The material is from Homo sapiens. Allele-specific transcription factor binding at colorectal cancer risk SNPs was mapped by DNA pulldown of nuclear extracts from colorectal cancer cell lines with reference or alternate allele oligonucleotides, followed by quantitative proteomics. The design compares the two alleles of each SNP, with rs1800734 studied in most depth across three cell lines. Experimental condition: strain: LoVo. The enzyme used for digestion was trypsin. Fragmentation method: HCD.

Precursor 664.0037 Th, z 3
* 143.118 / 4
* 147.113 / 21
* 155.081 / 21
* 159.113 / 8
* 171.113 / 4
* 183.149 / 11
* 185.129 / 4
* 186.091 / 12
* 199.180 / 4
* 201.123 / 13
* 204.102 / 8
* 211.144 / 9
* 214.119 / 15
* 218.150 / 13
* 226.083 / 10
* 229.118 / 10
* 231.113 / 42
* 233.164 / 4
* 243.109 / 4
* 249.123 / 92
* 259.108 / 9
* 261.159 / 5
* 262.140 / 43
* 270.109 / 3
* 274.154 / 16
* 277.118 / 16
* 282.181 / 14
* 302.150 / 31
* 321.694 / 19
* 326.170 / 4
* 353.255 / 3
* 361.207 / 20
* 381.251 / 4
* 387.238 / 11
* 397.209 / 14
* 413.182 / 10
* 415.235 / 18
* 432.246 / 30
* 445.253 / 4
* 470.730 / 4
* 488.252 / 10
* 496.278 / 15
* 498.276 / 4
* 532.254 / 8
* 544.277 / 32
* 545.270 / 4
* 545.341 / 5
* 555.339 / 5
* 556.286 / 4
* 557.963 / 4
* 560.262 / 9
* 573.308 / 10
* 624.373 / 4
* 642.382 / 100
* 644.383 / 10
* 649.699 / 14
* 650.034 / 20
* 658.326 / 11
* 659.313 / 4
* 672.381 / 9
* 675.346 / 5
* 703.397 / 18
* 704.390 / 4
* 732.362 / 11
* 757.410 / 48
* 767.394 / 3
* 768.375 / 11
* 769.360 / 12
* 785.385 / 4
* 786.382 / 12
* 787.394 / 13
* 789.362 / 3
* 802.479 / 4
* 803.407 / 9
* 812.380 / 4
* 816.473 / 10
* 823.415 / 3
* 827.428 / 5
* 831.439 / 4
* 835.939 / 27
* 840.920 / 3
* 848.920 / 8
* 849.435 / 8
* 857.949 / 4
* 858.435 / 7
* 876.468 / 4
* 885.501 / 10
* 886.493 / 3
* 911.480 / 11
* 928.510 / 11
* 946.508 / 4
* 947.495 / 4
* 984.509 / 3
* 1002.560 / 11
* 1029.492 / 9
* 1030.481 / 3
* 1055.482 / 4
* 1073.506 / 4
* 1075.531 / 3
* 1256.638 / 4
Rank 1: (carb)-EFPGFLENQKDPLAVDK
How sure: 95%
Lower-ranked matches: EFPGFLENQK(carb)DPLAVDK (5%)
Modified residues: carbamylation on the N-terminus; Protein match: Protein S100-A10 (S100A10, P60903); Residues: 38-54; Residues the ladder does not order: E1-F2, P3-L6, E7-Q9, P12-L13
Labelled peaks, assuming the first: 147.113 y1, 262.140 y2, 361.207 y3, 432.246 y4, 642.382 y6, 321.694 y6²⁺, 757.410 y7, 885.501 y8, 1256.638 y11, 835.939 y15²⁺, 624.373 y6-H2O, 498.276 y9-H2O²⁺, 827.428 y15-NH3²⁺, 658.326 precursor-NH3³⁺, 282.181 int. PLA, 302.150 int. FPG, 326.170 int. DPL, 381.251 int. PLAV, 397.209 int. DPLA, 415.235 int. PGFL, 496.278 int. PLAVD, 544.277 int. PGFLE